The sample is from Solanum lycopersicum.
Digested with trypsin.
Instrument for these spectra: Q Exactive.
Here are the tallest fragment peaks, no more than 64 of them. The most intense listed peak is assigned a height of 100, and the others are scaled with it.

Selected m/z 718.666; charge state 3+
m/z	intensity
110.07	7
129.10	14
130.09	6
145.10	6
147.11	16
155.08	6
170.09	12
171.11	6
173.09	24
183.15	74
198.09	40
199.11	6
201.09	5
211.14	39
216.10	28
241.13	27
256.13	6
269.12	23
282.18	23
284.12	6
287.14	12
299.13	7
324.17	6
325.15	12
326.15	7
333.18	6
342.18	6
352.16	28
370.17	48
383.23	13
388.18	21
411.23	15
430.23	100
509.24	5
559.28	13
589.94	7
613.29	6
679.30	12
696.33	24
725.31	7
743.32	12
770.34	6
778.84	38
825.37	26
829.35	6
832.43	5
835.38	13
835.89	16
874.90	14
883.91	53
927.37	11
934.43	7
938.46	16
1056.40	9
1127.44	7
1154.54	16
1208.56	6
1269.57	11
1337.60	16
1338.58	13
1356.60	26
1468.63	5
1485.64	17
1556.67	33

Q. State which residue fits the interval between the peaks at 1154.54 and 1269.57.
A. The separation is 115.03, consistent with aspartate (D) at residue mass 115.03.

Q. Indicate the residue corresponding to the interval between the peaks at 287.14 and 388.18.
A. The residue matching the gap of 101.04 is threonine (T), residue mass 101.05.

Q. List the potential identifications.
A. GGTATPIAESDSEIEHEPGEK
Estimated probability: 0.99

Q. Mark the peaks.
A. 110.07 (Imm-H) | 129.10 (y1-H2O) | 130.09 (y1-NH3) | 145.10 (internal TA-CO) | 147.11 (y1) | 155.08 (internal PG) | 171.11 (internal TP-CO) | 173.09 (internal TA) | 183.15 (internal PI-CO) | 198.09 (b3-H2O) | 199.11 (internal TP) | 201.09 (internal AE) | 211.14 (internal PI) | 216.10 (b3) | 269.12 (b4-H2O) | 282.18 (internal PIA) | 284.12 (internal EPG) | 287.14 (b4) | 333.18 (y3) | 370.17 (b5-H2O) | 383.23 (internal ATPI) | 388.18 (b5) | 411.23 (internal PIAE) | 430.23 (y4) | 509.24 (internal EIEH) | 559.28 (y5) | 613.29 (internal PIAESD) | 679.30 (y6-NH3) | 696.33 (y6) | 743.32 (y13++) | 778.84 (y14++) | 825.37 (y7) | 835.38 (y15++) | 835.89 (y15++ isotope) | 874.90 (y16-H2O++) | 883.91 (y16++) | 934.43 (y17++) | 938.46 (y8) | 1154.54 (y10) | 1269.57 (y11) | 1338.58 (y12-H2O) | 1356.60 (y12) | 1485.64 (y13) | 1556.67 (y14)

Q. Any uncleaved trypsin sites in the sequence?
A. Count: 0.

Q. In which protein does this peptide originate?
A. Rho GDP-dissociation inhibitor 1 (LOC101249460, A0A3Q7GKD8), residues 9 to 29.

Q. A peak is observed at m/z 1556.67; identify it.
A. The peak at m/z 1556.67 belongs to y14, i.e. the last 14 residues (AESDSEIEHEPGEK), charge 1+.